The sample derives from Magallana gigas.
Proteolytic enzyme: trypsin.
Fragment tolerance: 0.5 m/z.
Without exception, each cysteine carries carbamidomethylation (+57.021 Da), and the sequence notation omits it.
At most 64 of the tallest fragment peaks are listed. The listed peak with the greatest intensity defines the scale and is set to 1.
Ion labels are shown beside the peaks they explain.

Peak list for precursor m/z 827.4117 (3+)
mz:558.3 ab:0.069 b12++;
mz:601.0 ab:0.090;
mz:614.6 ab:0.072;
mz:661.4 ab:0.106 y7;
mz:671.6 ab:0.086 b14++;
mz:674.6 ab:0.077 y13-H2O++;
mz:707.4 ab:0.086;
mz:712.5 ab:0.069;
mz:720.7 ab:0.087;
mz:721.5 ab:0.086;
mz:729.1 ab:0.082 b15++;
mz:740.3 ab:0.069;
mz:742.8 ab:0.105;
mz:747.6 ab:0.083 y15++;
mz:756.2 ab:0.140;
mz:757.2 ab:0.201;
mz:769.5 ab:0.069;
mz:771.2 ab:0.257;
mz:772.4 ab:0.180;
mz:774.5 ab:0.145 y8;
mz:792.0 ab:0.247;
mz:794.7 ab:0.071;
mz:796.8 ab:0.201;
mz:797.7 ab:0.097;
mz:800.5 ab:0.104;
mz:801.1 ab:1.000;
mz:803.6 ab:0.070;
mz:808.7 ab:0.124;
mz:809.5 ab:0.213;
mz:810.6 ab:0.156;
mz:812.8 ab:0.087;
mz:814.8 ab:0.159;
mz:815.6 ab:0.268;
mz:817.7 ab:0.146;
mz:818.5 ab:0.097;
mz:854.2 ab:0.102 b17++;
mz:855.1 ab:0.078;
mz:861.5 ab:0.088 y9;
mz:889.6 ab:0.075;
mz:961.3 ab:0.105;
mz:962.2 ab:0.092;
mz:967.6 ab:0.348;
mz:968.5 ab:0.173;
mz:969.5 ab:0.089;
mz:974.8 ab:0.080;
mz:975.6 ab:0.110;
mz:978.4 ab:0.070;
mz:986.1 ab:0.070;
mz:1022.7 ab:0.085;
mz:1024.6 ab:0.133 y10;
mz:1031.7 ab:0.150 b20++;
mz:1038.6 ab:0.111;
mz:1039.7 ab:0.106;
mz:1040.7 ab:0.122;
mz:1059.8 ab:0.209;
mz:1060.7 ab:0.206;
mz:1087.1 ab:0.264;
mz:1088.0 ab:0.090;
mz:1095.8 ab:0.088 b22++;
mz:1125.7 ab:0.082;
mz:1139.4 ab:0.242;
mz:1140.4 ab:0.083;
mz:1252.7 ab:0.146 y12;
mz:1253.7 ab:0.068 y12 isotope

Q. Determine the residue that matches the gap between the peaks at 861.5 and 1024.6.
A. With a residue mass of 163.1, tyrosine (Y) matches the gap of 163.1.

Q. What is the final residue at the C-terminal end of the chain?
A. It is lysine (K).

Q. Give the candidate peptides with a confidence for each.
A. ANDKDSPTTGAGIIDYSIEIGASGK
ID confidence: very strong
Lower-ranked matches: nothing close

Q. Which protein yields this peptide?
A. Cadherin domain-containing protein (A0A8W8LX26), residues 732 to 756; number of other genes with the same peptide: 1.